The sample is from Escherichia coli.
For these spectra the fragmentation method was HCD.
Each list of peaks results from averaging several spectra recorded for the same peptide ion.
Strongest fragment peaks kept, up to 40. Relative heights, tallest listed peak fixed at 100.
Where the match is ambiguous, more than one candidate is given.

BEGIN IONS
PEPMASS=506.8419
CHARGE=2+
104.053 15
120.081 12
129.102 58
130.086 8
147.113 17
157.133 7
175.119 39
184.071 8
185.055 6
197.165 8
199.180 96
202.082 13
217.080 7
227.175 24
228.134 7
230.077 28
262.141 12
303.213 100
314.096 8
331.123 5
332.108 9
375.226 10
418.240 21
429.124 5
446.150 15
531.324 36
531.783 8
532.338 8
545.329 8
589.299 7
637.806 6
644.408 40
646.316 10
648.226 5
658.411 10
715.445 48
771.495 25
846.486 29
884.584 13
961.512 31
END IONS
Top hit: KLLLAVIDK
Estimated confidence: highly likely, 90%
Lower-ranked matches: none
Formula: C48H89N11O12; Monoisotopic mass: 1011.6692 Da; Matched intensity: 19%; From protein: Holliday junction branch migration complex subunit RuvB (ruvB, P0A812); Residues the ladder does not order: A5-V6
Fragment annotation: y1-H2O = 129.102; y1-NH3 = 130.086; y1 = 147.113; y2 = 262.141; y3 = 375.226; y5 = 545.329; y6 = 658.411; y7 = 771.495; y8 = 884.584